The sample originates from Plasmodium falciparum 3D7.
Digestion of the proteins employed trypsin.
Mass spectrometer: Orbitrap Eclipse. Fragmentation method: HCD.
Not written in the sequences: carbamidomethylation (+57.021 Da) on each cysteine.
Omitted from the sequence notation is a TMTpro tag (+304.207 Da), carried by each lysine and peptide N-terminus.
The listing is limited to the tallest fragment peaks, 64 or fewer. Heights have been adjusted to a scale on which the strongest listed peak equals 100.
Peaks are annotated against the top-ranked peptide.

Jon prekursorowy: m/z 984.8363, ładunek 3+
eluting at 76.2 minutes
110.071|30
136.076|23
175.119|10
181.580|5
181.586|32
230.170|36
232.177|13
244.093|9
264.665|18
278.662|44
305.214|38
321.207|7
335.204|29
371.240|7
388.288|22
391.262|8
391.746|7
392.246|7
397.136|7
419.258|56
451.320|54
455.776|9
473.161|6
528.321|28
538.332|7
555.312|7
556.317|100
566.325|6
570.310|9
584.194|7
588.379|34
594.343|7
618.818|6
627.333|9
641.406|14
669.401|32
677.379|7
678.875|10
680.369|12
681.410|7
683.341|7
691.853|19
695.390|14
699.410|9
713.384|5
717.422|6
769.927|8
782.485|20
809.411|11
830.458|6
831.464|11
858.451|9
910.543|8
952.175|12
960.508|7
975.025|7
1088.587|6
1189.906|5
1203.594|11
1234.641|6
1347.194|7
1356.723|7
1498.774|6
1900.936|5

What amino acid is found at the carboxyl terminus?
K (lysine).

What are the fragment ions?
110.071 = H immonium, 305.214 = tag ion, 391.262 = a1, 419.258 = b1, 451.320 = y1, 538.332 = a2, 566.325 = b2, 588.379 = y2, 677.379 = int EKD, 678.875 = b6(2+), 680.369 = b3, 699.410 = y3-H2O, 713.384 = b7-H3PO4(2+), 717.422 = y3, 769.927 = b8-H3PO4(2+), 809.411 = b4, 831.464 = y4, 952.175 = precursor-H3PO4(3+), 960.508 = y5, 1203.594 = y7, 1498.774 = y10-H3PO4

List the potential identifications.
NFNEKDS[+79.9663]LLNEENEHK - secure

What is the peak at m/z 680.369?
The identity of the m/z 680.369 peak is b3: the first 3 residues (NFN), charge 1+.